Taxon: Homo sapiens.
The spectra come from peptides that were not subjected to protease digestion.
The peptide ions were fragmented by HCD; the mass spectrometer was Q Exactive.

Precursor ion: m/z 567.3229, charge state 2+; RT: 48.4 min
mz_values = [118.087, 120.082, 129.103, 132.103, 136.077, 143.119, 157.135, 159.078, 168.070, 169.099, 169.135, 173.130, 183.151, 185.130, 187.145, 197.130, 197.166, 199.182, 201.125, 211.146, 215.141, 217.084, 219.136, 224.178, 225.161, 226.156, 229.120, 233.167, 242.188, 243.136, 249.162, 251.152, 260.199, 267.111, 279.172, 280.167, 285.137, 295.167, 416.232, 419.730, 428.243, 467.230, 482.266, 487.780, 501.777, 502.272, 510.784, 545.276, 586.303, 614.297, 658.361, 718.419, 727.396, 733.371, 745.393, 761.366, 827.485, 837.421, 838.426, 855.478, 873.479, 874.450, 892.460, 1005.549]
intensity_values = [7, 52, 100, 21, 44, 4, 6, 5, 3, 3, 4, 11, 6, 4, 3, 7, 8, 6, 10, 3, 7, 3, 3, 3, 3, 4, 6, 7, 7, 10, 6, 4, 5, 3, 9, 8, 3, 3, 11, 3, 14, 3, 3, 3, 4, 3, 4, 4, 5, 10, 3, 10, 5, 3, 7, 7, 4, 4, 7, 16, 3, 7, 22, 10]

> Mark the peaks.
{"y1": 132.103, "y2": 279.172, "y3": 416.232, "y4": 545.276, "y5": 658.361, "y6": 745.393, "y7": 892.460, "y8": 1005.549, "b2": 242.188, "b6": 718.419, "b7": 855.478, "b7^2": 428.243, "b8^2": 501.777, "y7-H2O": 874.450, "b2-H2O": 224.178, "b2-NH3": 225.161, "b7-NH3^2": 419.730, "a7": 827.485, "internal SLEH": 467.230, "immonium F": 120.082}

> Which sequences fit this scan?
KLFSLEHFL (99%)

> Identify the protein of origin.
Interferon regulatory factor 5 (IRF5, Q13568), residues 368 to 376.

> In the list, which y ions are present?
y1, y2, y3, y4, y5, y6, y7 and y8.

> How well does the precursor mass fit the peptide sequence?
Calculated m/z 567.3213 implies an error of +2.8 ppm.